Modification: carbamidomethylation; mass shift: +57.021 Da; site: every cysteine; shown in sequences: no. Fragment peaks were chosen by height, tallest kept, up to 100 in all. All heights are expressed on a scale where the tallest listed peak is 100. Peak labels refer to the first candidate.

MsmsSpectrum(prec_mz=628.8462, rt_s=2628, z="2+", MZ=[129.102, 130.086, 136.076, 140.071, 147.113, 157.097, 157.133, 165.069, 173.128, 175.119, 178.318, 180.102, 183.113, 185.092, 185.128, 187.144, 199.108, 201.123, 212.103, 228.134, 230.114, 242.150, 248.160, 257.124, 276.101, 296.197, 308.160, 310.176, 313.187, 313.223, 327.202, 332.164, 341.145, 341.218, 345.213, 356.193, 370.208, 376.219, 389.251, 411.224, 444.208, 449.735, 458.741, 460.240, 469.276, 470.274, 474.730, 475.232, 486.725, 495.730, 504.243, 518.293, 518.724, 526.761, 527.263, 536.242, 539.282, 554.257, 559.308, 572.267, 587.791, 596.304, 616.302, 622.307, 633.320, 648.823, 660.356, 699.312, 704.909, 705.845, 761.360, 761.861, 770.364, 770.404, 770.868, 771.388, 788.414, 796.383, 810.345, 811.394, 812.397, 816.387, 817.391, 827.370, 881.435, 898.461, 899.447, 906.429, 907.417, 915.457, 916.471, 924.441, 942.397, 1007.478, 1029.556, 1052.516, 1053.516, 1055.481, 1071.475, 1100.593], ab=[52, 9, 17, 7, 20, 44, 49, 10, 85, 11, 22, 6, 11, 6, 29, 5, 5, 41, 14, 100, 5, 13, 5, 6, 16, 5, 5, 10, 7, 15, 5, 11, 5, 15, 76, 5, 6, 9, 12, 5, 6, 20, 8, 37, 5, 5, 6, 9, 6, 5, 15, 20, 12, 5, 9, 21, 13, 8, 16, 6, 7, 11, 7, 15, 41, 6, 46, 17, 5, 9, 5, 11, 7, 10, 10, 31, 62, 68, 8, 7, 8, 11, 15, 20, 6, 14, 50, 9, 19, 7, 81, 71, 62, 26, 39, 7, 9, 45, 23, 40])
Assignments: 147.113 = y1; 248.160 = y2; 345.213 = y3; 460.240 = y4; 559.308 = y5; 660.356 = y6; 788.414 = y7; 916.471 = y8; 458.741 = y8(2+); 1029.556 = y9; 1100.593 = y10; 157.097 = b2; 228.134 = b3; 341.218 = b4; 469.276 = b5; 130.086 = y1-NH3; 327.202 = y3-H2O; 770.404 = y7-H2O; 771.388 = y7-NH3; 898.461 = y8-H2O; 899.447 = y8-NH3; 449.735 = y8-H2O(2+); 129.102 = a2; 313.223 = a4; 173.128 = TV-CO internal; 183.113 = TV-H2O internal; 199.108 = PT internal; 201.123 = TV internal; 212.103 = QT-H2O internal; 230.114 = QT internal; 242.150 = LQ internal; 257.124 = QQ internal; 313.187 = ALQ internal; 370.208 = LQQ internal; 444.208 = QTVD internal
Candidate sequences:
#1 GVALQQTVDPTK (prob. 0.99)
Chemical formula: C54H93N15O19
Monoisotopic mass: 1255.6772 Da
Share of listed intensity explained: 51%
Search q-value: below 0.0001
Observed mass: 1255.678 Da
Further peaks fit a co-eluting peptide: ALM[Oxidation]QYDETLR, 2+, precursor 628.30. Ions: 175.119 = y1; 185.128 = b2; 332.164 = b3; 389.251 = y3; 518.293 = y4; 633.320 = y5; 796.383 = y6; 924.441 = y7; 1071.475 = y8

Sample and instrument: Sample details: organism: Homo sapiens; method: Orbitrap Fusion Lumos, trypsin digest, EThcD. Protease for the digest: trypsin. Fragmentation by HCD.